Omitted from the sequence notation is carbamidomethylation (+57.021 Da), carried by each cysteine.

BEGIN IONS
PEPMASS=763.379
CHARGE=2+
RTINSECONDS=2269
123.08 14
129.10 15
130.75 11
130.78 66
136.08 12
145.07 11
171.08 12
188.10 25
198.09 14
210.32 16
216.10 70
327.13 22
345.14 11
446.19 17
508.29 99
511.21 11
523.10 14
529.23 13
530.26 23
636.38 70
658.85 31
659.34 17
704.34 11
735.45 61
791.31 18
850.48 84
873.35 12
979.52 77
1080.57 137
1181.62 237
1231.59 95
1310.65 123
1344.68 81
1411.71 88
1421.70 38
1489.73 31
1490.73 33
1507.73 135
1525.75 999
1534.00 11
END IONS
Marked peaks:
508.29: y4
636.38: y5 +K
735.45: y6 +V
850.48: y7 +D
979.52: y8 +E
1080.57: y9 +T
1181.62: y10 +T
1310.65: y11 +E
1411.71: y12 +T
216.10: b2 +NT
345.14: b3 +E
446.19: b4 +T
791.31: b7 +TED
1231.59: b11
1344.68: b12 +I
198.09: b2-18
327.13: b3-18
529.23: b5-18
873.35: b8-17
188.10: a2
1525.75: precursor
136.08: Y immonium
Matches:
- NTETTEDVKGRIY	high
Elemental formula: C64H104N18O25; Bonds covered: 11 of 12; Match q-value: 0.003; Organism: Homo sapiens; Neutral mass: 1524.743 Da; Residues whose order the peaks leave open: G10-R11

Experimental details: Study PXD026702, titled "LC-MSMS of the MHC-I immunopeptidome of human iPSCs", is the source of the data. The sample was taken from Homo sapiens. Recorded for this sample: strain: Fibro-iPSC; material: cells; treatment: interferon gamma; dose: 40 ng/mL; time: 72 hours; extract: MHC class I immunoprecipitation (W6/32). No enzymatic digestion preceded the measurement of these peptides. MS instrument: Q Exactive HF.